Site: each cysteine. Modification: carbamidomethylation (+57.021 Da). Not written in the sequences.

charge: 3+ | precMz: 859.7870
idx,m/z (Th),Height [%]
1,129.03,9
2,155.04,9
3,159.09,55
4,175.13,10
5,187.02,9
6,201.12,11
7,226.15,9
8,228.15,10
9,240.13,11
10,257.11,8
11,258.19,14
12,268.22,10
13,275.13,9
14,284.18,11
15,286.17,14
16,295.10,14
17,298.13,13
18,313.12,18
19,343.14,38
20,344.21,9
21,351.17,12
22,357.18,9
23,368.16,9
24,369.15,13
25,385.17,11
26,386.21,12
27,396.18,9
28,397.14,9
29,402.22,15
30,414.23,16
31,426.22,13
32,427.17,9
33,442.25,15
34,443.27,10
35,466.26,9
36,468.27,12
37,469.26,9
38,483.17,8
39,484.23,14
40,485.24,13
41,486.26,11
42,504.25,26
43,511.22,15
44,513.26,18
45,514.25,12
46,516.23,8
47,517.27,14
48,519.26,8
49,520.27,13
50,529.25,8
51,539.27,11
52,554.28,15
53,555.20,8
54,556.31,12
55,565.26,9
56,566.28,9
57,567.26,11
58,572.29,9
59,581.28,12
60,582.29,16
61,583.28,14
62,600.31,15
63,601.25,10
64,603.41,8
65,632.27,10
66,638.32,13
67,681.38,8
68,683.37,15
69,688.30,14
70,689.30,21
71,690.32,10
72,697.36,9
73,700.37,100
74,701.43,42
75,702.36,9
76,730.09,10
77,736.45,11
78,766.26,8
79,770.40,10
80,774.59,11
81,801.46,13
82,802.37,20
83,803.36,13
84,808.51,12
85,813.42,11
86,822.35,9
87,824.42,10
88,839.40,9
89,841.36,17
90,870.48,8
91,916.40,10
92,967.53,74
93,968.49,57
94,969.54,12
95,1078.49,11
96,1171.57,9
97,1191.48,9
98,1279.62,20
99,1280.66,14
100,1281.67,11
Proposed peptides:
- GVWVASVANIDWPSQPGLPVTQQK - firm, 99%
Modified residues: none | Elemental formula: C118H181N31O34 | Calculated mass: 2576.3387 Da | Error: +0.2 ppm | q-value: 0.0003 | Protein: Glycosyl hydrolase-like 10 domain-containing protein (Tery_2822, Q110S6) | Neutral mass: 2576.339 Da
Identified fragments: a2 or y1-H2O at 129.03; W immonium at 159.09; y2-H2O or b5^2 at 257.11; y2 at 275.13; b3 at 343.14; y3-H2O at 385.17; a4 at 414.23; b4 at 442.25; y4 at 504.25; b5 at 513.26; a6 at 572.29; b6-H2O at 582.29; b6 at 600.31; y5 at 603.41; b7-H2O at 681.38; y6-NH3 at 683.37; y6 at 700.37; y6 M+1 at 701.43; b8 at 770.40; y7 at 813.42; y8 at 870.48; y9 at 967.53; y9 M+1 at 968.49; y12 at 1279.62

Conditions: Sampled organism(s): Trichodesmium erythraeum IMS101. Sample details: strain: IMS101. The digest was prepared with trypsin. Measured on Orbitrap Fusion. Expect fragment mass errors of up to 0.5 m/z.